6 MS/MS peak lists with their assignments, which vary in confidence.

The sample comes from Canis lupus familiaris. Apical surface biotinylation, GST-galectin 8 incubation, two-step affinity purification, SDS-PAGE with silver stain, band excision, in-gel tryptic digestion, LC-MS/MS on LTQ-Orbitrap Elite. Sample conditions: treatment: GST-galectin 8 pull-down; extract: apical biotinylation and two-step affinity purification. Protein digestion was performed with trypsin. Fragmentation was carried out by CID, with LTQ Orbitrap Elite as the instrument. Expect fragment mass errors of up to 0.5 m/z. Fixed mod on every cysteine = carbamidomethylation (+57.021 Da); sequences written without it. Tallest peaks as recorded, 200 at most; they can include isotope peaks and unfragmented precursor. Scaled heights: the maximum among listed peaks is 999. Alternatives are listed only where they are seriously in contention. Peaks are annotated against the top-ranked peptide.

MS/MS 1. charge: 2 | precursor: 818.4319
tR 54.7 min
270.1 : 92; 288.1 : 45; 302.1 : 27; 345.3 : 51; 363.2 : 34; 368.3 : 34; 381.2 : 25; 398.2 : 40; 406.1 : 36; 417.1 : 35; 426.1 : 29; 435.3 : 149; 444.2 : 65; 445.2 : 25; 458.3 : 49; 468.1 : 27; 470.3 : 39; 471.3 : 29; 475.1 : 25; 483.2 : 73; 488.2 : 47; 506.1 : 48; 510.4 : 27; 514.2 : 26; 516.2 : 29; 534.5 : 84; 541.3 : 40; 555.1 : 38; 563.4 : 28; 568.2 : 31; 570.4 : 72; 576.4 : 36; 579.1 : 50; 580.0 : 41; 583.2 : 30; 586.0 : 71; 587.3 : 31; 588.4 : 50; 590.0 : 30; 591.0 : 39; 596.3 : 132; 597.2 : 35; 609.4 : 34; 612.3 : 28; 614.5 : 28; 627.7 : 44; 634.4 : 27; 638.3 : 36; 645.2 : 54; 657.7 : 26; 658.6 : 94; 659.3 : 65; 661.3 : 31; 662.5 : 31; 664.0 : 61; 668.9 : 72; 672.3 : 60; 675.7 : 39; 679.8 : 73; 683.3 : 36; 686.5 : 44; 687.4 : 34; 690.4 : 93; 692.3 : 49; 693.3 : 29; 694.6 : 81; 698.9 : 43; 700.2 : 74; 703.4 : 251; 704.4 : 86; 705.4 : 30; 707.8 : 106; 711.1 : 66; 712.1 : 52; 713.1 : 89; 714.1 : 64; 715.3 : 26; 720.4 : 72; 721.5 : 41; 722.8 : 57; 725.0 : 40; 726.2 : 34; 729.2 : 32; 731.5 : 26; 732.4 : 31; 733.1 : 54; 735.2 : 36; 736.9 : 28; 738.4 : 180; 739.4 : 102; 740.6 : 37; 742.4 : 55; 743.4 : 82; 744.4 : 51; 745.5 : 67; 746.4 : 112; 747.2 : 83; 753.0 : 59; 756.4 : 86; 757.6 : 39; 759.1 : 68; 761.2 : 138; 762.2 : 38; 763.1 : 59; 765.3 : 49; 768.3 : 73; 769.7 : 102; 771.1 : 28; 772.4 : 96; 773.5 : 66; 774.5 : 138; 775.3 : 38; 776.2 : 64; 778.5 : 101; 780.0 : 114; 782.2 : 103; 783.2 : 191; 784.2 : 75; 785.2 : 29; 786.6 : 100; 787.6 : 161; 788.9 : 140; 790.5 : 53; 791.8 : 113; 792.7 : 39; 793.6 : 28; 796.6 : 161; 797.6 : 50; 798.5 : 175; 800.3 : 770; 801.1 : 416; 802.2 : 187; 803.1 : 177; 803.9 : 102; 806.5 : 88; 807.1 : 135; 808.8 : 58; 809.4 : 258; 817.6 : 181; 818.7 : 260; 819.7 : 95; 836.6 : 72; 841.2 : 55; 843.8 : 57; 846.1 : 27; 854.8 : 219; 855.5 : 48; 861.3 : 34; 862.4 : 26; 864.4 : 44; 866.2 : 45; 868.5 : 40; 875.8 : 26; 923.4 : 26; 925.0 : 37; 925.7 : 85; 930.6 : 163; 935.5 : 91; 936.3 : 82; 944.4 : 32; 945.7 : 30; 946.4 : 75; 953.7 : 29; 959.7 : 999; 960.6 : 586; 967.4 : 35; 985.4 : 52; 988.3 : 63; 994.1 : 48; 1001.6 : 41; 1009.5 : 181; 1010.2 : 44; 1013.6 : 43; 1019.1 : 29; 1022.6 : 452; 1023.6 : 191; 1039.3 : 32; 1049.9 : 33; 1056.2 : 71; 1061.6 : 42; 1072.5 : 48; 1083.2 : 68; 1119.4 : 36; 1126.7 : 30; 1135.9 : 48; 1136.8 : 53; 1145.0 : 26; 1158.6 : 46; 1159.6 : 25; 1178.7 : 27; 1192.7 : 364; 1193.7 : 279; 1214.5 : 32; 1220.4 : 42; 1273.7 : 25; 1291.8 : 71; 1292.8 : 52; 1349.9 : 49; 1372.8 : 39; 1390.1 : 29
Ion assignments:
458.3 → y4
587.3 → y5
658.6 → y6
935.5 → y8
1022.6 → y9
1192.7 → y11
703.4 → y14^2
288.1 → b3
444.2 → b5
270.1 → b3-H2O
483.2 → b6-H2O
596.3 → b7-H2O
683.3 → b8-H2O
809.4 → precursor-H2O^2
445.2 → b5+i
597.2 → b7-H2O+i
1023.6 → y9+i
1193.7 → y11+i
Likeliest peptide: TEGGVGLSNYAELVVK (0.50); else TEGGVGISNYAELVVK (0.50)
I/L variants: identical fragment masses.

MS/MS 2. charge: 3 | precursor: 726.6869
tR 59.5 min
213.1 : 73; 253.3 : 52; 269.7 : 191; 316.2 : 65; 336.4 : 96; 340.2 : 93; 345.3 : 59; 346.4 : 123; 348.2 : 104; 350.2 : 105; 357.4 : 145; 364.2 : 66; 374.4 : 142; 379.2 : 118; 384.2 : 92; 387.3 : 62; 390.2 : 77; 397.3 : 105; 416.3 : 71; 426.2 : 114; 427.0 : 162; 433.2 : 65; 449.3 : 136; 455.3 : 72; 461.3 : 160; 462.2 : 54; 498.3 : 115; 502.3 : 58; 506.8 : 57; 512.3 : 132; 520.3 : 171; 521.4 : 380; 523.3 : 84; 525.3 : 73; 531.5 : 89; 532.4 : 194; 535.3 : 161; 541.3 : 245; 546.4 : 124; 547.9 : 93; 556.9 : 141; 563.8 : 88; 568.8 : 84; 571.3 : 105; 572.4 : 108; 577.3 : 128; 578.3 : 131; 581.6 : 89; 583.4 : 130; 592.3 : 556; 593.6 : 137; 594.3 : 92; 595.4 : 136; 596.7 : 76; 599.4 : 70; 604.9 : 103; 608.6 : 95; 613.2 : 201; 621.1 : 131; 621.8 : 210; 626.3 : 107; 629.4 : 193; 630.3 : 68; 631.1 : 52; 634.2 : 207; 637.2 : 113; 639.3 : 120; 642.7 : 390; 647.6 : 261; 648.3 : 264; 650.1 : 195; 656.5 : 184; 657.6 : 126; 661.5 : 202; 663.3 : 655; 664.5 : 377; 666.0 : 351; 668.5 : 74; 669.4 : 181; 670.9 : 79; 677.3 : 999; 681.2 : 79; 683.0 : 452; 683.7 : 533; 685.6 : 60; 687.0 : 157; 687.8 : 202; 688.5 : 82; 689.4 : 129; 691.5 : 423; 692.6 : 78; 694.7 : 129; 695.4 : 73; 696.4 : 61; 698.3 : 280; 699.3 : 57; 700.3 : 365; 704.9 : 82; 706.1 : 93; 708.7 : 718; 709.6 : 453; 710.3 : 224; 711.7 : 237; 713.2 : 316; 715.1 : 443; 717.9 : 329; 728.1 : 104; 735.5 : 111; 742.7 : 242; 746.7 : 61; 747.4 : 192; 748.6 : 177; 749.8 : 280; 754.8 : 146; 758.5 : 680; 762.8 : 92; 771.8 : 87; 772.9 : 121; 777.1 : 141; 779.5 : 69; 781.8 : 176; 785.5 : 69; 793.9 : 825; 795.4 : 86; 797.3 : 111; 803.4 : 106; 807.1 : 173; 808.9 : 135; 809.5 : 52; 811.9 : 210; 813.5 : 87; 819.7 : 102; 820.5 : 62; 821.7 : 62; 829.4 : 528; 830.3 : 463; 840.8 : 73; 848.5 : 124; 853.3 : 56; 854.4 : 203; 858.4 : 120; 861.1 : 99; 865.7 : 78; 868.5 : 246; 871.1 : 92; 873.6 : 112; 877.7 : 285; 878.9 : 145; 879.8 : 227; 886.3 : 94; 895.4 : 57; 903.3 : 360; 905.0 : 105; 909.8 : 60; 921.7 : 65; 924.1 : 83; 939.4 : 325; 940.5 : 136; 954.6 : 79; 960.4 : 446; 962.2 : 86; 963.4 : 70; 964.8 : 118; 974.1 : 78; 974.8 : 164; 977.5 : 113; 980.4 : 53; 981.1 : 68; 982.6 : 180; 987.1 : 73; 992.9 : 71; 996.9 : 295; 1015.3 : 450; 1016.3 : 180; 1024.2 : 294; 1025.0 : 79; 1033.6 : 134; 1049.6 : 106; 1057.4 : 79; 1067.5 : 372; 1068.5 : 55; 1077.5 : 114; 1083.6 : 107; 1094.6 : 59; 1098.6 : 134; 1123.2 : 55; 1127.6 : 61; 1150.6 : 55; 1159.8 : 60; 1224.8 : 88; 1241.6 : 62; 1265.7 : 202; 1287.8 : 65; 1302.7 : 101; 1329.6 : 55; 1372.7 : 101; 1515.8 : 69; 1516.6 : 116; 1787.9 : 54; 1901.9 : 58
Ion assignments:
374.4 → y3
521.4 → y4
592.3 → y5
663.3 → y6
808.9 → y14^2
873.6 → y15^2
982.6 → y17^2
433.2 → b4
677.3 → b6
939.4 → b8
1067.5 → b9
708.7 → b12^2
758.5 → b13^2
793.9 → b14^2
829.4 → b15^2
903.3 → b16^2
960.4 → b17^2
525.3 → b9-H2O^2
1024.2 → b18^2 or y18-H2O^2
940.5 → b8+i
1068.5 → b9+i
Likeliest peptide: ITAFEDYVQSM(ox)DVAAFNKI (0.99)
Mass error: +1.7 ppm; Bond coverage: 12 of 18; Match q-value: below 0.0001

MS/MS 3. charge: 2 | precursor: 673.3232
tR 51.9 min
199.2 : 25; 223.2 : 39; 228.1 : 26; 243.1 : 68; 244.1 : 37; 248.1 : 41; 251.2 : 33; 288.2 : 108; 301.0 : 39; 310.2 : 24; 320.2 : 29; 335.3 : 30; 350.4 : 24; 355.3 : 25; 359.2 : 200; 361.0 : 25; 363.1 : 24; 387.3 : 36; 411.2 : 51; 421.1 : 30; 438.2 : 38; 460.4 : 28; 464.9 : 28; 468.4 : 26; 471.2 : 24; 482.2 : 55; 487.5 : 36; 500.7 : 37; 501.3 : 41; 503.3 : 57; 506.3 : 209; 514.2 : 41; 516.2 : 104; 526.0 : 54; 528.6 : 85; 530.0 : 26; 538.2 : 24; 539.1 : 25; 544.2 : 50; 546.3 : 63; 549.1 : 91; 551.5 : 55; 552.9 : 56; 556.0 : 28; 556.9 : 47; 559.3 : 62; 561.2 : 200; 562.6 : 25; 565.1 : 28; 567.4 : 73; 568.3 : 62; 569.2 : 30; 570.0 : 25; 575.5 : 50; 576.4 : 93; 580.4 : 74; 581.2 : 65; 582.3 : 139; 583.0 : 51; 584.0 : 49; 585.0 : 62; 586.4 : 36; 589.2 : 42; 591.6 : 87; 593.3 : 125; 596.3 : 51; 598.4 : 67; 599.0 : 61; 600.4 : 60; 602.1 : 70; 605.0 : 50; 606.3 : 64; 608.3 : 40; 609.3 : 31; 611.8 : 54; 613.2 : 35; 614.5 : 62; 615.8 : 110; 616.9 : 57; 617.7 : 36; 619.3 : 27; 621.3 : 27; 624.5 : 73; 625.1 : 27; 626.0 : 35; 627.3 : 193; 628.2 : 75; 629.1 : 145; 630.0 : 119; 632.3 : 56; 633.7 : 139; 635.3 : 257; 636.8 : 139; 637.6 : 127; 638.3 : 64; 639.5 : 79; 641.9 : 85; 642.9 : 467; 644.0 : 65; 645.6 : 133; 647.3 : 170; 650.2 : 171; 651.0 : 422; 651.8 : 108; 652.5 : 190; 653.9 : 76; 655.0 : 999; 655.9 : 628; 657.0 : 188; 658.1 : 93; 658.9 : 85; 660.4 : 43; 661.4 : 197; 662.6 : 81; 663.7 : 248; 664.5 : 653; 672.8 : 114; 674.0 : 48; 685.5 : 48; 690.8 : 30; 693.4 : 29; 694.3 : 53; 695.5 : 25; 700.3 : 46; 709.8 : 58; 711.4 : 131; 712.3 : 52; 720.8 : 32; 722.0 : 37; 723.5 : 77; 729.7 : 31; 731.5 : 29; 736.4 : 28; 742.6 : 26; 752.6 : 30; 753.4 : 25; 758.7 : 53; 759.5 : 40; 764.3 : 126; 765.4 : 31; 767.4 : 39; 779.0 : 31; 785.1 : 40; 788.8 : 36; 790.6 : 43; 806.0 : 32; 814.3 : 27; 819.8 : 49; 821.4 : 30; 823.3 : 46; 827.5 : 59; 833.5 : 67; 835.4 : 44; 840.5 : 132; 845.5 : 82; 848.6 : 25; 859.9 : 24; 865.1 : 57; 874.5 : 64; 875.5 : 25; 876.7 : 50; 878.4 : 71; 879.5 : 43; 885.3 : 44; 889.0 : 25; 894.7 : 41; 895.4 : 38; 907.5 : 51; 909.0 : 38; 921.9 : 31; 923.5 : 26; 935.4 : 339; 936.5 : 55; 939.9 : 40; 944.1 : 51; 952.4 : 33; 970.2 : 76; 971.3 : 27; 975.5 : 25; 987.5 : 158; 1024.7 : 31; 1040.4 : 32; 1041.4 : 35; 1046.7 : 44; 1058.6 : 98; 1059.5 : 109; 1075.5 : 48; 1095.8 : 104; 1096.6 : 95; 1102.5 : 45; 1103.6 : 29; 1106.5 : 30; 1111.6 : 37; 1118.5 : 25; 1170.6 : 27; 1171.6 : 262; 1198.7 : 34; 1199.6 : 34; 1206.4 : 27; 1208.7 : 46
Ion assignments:
288.2 → y2
359.2 → y3
506.3 → y4
635.3 → y5
764.3 → y6
935.4 → y8
561.2 → y10^2
411.2 → b4
582.3 → b6
711.4 → b7
840.5 → b8
987.5 → b9
1058.6 → b10
1171.6 → b11
694.3 → b7-NH3
823.3 → b8-NH3
1041.4 → b10-NH3
664.5 → precursor-H2O^2
695.5 → b7-NH3+i
712.3 → b7+i
765.4 → y6+i
936.5 → y8+i
Likeliest peptide: (pyro)-QLGEGNEEFALR (0.99)
Mass error: +0.6 ppm; Bond coverage: 8 of 11; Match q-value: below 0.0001

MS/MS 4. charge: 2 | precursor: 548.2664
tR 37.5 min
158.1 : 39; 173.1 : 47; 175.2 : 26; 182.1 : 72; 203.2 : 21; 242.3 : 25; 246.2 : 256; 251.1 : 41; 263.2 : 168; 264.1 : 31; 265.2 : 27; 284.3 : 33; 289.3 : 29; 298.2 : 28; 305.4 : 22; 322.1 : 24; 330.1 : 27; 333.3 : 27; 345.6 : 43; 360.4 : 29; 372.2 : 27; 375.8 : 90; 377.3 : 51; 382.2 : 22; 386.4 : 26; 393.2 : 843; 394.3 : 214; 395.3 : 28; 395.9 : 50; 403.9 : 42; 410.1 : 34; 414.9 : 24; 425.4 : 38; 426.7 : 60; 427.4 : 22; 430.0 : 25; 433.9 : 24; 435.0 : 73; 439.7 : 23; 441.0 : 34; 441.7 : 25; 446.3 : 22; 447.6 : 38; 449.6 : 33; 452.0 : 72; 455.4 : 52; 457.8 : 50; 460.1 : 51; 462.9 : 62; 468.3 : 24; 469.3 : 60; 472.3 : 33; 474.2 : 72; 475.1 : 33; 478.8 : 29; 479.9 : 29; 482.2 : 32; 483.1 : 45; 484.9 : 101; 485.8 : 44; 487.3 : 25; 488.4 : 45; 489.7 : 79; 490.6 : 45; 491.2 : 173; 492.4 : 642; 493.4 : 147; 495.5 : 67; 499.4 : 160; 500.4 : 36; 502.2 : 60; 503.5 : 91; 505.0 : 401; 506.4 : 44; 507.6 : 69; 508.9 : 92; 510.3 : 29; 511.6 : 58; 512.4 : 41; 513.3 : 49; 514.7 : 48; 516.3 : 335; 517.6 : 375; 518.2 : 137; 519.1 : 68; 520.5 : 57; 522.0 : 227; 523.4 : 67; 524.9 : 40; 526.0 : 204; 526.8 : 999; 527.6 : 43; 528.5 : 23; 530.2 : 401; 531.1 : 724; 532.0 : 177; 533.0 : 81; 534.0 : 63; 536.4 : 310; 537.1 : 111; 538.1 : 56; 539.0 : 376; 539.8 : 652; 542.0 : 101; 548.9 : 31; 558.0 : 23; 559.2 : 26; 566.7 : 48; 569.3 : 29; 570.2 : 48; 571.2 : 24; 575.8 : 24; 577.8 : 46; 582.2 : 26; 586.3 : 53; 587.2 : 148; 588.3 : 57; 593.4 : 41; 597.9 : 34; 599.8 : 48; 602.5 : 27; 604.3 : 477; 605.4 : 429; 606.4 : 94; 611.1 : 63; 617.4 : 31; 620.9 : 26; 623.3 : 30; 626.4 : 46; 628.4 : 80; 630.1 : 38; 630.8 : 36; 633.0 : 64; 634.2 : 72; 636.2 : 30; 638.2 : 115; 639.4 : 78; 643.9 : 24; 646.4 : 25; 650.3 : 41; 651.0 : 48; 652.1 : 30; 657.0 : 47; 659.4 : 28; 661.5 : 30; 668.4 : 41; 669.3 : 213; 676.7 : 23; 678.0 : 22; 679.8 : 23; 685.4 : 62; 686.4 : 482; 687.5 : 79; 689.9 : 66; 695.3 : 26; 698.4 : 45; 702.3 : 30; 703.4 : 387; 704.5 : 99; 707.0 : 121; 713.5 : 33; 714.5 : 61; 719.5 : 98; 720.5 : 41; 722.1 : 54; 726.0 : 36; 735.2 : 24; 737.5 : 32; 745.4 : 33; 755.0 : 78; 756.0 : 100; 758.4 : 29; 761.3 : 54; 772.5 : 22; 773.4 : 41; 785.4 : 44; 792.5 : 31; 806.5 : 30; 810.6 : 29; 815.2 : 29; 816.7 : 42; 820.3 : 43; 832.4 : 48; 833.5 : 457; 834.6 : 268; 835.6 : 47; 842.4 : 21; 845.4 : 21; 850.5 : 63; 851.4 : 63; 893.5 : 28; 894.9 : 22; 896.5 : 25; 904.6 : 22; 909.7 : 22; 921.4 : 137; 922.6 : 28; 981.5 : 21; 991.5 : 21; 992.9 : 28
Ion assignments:
175.2 → y1
246.2 → y2
393.2 → y3
492.4 → y4
605.4 → y5
719.5 → y6
833.5 → y7
263.2 → b2
491.2 → b4
604.3 → b5
703.4 → b6
850.5 → b7
921.4 → b8
586.3 → b5-H2O
587.2 → b5-NH3
832.4 → b7-H2O
539.0 → precursor-H2O^2
394.3 → y3+i
493.4 → y4+i
588.3 → b5-NH3+i
606.4 → y5+i
704.5 → b6+i
720.5 → y6+i
834.6 → y7+i
922.6 → b8+i
Likeliest peptide: DM(ox)NNLVFAR (0.99)
Mass error: +0.3 ppm; Bond coverage: 7 of 8; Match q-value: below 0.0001

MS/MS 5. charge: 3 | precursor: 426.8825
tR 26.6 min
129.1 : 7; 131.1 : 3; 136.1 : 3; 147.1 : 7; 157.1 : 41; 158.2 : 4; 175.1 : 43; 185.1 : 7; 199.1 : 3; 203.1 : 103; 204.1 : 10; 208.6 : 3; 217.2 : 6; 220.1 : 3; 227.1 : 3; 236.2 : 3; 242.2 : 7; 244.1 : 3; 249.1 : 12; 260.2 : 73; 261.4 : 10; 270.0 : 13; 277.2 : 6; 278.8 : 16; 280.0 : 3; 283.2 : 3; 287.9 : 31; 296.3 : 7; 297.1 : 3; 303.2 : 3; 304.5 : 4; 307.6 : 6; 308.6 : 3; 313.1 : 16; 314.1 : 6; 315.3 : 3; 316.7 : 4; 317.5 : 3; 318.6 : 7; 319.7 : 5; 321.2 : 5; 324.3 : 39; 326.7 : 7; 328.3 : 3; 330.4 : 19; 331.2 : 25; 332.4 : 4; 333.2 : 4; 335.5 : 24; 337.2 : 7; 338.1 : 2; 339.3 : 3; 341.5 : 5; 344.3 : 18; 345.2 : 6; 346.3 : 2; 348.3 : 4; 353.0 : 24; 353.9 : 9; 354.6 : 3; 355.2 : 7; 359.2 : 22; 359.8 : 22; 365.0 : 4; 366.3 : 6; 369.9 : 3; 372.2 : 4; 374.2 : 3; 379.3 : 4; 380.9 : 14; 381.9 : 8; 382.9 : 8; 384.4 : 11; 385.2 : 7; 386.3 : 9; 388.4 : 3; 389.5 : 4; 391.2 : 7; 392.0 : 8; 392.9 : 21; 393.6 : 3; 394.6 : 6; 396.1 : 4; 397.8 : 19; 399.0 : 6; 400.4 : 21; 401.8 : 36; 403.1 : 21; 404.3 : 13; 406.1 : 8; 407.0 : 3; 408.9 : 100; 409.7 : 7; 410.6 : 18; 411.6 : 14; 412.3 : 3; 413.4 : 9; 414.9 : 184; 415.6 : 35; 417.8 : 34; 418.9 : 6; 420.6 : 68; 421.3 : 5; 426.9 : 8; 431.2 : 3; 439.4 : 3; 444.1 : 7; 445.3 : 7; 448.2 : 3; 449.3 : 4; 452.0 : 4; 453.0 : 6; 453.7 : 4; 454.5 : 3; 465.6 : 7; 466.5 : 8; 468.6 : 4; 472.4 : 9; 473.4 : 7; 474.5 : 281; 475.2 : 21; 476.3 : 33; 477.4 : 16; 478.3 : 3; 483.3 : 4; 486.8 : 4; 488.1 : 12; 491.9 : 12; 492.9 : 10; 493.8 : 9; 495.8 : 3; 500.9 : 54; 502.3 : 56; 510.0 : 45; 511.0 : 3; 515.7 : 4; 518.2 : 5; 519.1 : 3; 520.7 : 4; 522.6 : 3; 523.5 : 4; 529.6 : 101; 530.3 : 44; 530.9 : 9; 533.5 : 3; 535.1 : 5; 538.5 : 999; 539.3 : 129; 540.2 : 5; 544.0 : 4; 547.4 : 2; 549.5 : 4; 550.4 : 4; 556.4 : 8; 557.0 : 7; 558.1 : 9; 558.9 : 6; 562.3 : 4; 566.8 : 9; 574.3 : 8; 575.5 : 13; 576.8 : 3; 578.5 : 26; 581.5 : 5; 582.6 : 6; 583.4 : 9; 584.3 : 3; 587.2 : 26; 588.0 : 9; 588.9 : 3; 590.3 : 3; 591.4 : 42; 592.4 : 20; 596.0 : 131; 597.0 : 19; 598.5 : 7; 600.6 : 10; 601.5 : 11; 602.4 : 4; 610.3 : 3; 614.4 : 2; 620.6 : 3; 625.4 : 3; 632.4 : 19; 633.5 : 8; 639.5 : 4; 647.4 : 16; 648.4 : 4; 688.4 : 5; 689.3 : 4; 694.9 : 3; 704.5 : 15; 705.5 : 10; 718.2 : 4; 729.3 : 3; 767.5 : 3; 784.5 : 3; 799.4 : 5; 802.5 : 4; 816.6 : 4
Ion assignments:
260.2 → y2
476.3 → y4
591.4 → y5
474.5 → y8^2
538.5 → y9^2
596.0 → y10^2
203.1 → b2
331.2 → b3
401.8 → b7^2
175.1 → a2
529.6 → y9-H2O^2 or y9-NH3^2
592.4 → y5+i
Likeliest peptide: SDQSRLDSELK with an M+1 precursor (0.85); else SSTDALIEMGVR (0.10)
Another sequence also explains some of the peaks.
Bond coverage: 6 of 10

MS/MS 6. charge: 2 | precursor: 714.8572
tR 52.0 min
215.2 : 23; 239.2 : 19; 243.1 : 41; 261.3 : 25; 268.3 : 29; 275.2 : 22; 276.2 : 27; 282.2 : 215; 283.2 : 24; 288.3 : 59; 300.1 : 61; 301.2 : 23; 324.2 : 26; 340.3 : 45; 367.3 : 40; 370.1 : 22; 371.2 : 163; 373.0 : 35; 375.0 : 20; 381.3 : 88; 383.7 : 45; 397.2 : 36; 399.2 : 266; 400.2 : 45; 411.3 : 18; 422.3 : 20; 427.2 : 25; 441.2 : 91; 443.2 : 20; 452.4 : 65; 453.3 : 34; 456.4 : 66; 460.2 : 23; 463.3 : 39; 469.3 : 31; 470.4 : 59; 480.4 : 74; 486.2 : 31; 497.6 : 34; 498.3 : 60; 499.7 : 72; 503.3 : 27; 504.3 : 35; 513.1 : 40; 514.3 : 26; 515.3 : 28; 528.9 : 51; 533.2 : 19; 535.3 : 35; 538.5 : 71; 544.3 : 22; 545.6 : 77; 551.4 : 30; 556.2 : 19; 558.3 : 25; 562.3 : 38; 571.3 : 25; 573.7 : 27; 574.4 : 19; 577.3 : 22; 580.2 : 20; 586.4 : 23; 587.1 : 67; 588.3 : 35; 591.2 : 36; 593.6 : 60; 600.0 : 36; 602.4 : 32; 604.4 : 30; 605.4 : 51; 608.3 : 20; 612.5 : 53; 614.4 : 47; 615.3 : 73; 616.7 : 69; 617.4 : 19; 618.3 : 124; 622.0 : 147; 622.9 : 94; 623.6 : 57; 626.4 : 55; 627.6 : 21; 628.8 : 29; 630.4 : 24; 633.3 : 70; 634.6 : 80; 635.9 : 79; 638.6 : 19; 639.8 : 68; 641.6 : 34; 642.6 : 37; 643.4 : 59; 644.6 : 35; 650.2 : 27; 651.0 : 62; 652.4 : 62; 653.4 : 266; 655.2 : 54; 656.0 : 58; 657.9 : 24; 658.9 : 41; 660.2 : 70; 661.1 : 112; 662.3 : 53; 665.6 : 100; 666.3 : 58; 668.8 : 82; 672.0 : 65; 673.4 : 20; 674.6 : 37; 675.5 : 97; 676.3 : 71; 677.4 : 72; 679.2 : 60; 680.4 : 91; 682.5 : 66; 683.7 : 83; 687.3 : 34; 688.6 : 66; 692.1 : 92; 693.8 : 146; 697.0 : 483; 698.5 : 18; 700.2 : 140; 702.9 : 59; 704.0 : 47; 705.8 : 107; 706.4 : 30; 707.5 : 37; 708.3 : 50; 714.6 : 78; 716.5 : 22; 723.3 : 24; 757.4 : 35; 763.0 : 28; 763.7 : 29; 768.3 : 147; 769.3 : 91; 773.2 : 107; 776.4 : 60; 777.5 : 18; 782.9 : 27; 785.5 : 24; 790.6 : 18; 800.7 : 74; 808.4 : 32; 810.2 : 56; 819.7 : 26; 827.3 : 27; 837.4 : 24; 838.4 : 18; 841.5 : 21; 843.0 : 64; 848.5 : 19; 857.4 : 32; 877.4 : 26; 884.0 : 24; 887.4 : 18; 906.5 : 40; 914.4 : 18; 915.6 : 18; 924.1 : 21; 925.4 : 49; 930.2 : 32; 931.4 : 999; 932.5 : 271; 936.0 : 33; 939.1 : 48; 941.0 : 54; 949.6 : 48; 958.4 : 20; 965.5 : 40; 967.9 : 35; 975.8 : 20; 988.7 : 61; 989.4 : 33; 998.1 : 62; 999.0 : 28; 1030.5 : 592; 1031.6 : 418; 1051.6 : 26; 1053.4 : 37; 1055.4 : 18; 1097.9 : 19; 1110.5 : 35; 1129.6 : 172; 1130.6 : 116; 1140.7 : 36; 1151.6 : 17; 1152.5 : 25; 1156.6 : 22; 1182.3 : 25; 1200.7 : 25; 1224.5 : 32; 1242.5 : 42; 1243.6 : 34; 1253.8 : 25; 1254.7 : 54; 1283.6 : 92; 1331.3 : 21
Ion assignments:
441.2 → y3
556.2 → y4
653.4 → y5
768.3 → y6
931.4 → y7
1030.5 → y8
1129.6 → y9
622.0 → y10^2
665.6 → y11^2
300.1 → b3
399.2 → b4
498.3 → b5
661.1 → b6
776.4 → b7
1151.6 → b10
282.2 → b3-H2O
381.3 → b4-H2O
480.4 → b5-H2O
643.4 → b6-H2O
371.2 → a4
705.8 → precursor-H2O^2
400.2 → b4+i
662.3 → b6+i
769.3 → y6+i
777.5 → b7+i
932.5 → y7+i
1031.6 → y8+i
1130.6 → y9+i
Likeliest peptide: VSLVVYDPDYMK (0.99)
Mass error: -0.6 ppm; Bond coverage: 10 of 11; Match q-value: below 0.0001